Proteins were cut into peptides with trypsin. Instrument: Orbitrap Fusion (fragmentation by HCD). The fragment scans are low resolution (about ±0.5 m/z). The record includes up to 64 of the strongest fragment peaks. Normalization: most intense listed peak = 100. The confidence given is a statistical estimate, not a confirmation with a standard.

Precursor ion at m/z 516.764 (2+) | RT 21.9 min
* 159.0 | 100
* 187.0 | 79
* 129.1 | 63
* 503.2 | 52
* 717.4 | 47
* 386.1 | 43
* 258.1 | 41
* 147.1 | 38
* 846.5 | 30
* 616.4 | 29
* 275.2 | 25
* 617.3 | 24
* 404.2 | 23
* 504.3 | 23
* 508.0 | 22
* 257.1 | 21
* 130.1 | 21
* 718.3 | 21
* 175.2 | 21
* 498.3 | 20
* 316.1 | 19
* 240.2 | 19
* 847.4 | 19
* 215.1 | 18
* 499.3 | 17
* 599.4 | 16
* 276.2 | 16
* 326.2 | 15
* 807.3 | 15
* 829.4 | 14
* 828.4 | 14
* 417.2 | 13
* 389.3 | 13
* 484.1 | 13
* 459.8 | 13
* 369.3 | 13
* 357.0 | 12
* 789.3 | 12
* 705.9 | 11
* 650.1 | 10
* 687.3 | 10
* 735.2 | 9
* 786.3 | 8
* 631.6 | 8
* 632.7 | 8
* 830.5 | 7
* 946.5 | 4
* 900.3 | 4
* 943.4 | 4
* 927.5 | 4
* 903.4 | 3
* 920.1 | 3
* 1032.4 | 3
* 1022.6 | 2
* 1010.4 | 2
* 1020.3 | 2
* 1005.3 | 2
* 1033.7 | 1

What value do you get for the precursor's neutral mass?
The value is 1031.513 Da, the product of (m/z − 1.00728) and 2.

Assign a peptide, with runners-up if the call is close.
DAETLVEQK
Reliability: very strong

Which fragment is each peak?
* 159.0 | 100 [a2]
* 187.0 | 79 [b2]
* 129.1 | 63 [y1-H2O]
* 503.2 | 52 [y4]
* 717.4 | 47 [y6]
* 386.1 | 43 [unknown]
* 258.1 | 41 [unknown]
* 147.1 | 38 [y1]
* 846.5 | 30 [y7]
* 616.4 | 29 [y5]
* 275.2 | 25 [y2]
* 617.3 | 24 [unknown]
* 404.2 | 23 [y3]
* 504.3 | 23 [y4 13C]
* 508.0 | 22 [p-H2O 2+]
* 257.1 | 21 [y2-H2O]
* 130.1 | 21 [unknown]
* 718.3 | 21 [y6 13C]
* 175.2 | 21 [unknown]
* 498.3 | 20 [unknown]
* 316.1 | 19 [b3]
* 240.2 | 19 [unknown]
* 847.4 | 19 [y7 13C]
* 215.1 | 18 [unknown]
* 499.3 | 17 [unknown]
* 599.4 | 16 [unknown]
* 276.2 | 16 [unknown]
* 326.2 | 15 [unknown]
* 807.3 | 15 [unknown]
* 829.4 | 14 [y7-NH3]
* 828.4 | 14 [y7-H2O]
* 417.2 | 13 [b4]
* 389.3 | 13 [unknown]
* 484.1 | 13 [unknown]
* 459.8 | 13 [unknown]
* 369.3 | 13 [unknown]
* 357.0 | 12 [unknown]
* 789.3 | 12 [unknown]
* 705.9 | 11 [unknown]
* 650.1 | 10 [unknown]
* 687.3 | 10 [unknown]
* 735.2 | 9 [unknown]
* 786.3 | 8 [unknown]
* 631.6 | 8 [unknown]
* 632.7 | 8 [unknown]
* 830.5 | 7 [y7-NH3 13C]
* 946.5 | 4 [unknown]
* 900.3 | 4 [unknown]
* 943.4 | 4 [unknown]
* 927.5 | 4 [unknown]
* 903.4 | 3 [unknown]
* 920.1 | 3 [unknown]
* 1032.4 | 3 [unknown]
* 1022.6 | 2 [unknown]
* 1010.4 | 2 [unknown]
* 1020.3 | 2 [unknown]
* 1005.3 | 2 [unknown]
* 1033.7 | 1 [unknown]

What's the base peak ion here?
The peak at m/z 159.0 belongs to a2, i.e. the first 2 residues (DA), charge 1+, minus CO.

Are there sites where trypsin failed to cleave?
No missed cleavages.